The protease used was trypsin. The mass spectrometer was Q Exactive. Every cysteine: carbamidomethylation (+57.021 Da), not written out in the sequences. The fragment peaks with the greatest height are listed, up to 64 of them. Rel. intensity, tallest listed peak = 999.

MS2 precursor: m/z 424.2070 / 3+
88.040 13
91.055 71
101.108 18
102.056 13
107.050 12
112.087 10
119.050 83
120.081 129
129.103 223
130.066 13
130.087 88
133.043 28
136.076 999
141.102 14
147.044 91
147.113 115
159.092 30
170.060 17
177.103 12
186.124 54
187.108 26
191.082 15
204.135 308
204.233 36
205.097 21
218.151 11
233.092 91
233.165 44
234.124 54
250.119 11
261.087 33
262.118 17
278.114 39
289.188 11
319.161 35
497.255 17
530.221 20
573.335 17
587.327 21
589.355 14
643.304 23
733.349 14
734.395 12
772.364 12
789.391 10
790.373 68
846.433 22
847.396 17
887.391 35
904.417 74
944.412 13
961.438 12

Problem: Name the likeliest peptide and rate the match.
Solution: YNFLREEDGK
Estimated confidence: very high, 99%

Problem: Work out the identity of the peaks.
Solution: imm Y (136.08), y2 (204.14), y1-H2O (129.10), imm F (120.08), y1 (147.11), y1-NH3 (130.09), int(NF-CO) (234.12), y2-H2O (186.12), b2 (278.11), y3 (319.16), b2-NH3 (261.09), y2-NH3 (187.11), y7 (846.43), int(REED) (530.22), imm K (101.11), int(NF) (262.12), y8++ (497.26), y6 (733.35), imm E (102.06), imm D (88.04), a2 (250.12), imm R-NH3 (112.09)

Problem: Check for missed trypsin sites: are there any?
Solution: Missed cleavage count: 1; located after R5.

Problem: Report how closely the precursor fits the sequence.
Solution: The calculated m/z comes out at 424.2069, for an error of +0.2 ppm.

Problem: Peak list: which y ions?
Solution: y1, y2, y3, y6, y7 and y8.